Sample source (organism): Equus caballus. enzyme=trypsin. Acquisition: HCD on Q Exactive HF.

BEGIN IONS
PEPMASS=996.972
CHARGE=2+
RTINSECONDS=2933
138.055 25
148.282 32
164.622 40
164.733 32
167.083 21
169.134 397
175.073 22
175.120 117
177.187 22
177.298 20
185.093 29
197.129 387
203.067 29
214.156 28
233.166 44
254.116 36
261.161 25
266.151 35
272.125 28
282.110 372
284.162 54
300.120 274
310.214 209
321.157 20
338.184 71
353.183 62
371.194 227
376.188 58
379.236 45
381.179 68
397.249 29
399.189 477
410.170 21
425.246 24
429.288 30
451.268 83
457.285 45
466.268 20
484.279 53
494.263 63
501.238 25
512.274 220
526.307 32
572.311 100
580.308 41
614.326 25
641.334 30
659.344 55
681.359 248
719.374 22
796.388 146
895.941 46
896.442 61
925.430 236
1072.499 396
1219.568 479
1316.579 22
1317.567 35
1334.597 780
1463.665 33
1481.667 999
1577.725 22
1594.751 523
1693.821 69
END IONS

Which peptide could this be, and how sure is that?
DSPVLFDFFEDTELYR [0.99]

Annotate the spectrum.
mz,ion
175.120,y1
338.184,y2
451.268,y3
580.308,y4
681.359,y5
796.388,y6
925.430,y7
1072.499,y8
1219.568,y9
1334.597,y10
1481.667,y11
1594.751,y12
1693.821,y13
895.941,y14^2+
203.067,b2
300.120,b3
399.189,b4
512.274,b5
659.344,b6
321.157,y2-17
1316.579,y10-18
1317.567,y10-17
1463.665,y11-18
1577.725,y12-17
282.110,b3-18
381.179,b4-18
494.263,b5-18
641.334,b6-18
175.073,a2
272.125,a3
371.194,a4
484.279,a5
167.083,int SP-18
169.134,int PV-28
185.093,int SP
197.129,int PV
233.166,int LF-28
261.161,int LF
266.151,int SPV-18
284.162,int SPV
310.214,int PVL
376.188,int LFD
397.249,int SPVL
410.170,int FDF
457.285,int PVLF
572.311,int PVLFD
896.442,y14^2+ M+1